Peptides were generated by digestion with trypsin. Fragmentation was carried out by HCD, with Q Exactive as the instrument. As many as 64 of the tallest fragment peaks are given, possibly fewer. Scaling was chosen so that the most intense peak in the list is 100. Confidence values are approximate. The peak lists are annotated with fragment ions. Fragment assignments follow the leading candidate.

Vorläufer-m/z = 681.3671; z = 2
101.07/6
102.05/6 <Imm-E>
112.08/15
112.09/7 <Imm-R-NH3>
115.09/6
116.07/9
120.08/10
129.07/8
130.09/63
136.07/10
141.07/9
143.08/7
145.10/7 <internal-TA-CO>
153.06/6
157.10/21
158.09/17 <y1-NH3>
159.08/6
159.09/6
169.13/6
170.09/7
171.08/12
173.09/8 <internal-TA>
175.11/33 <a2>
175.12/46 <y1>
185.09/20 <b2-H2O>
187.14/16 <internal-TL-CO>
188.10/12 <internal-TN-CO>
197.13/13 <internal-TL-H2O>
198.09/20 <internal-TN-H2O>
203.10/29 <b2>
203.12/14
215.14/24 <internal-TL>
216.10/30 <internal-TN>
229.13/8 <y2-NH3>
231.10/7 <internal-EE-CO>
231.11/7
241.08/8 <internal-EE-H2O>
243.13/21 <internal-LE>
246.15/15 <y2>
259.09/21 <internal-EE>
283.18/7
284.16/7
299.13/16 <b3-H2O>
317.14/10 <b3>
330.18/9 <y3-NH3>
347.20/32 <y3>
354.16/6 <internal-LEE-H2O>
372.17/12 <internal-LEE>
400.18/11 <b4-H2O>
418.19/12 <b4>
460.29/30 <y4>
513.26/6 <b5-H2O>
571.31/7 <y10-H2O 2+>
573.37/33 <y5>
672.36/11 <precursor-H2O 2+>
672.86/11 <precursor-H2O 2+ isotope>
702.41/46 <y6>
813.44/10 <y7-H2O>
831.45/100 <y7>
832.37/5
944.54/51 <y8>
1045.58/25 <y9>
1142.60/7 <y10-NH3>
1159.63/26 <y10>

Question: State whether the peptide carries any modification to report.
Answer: The answer is no.

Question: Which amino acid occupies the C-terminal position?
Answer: Arginine [R].

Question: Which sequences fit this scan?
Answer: {"TTNTLEELLTAR": 0.99}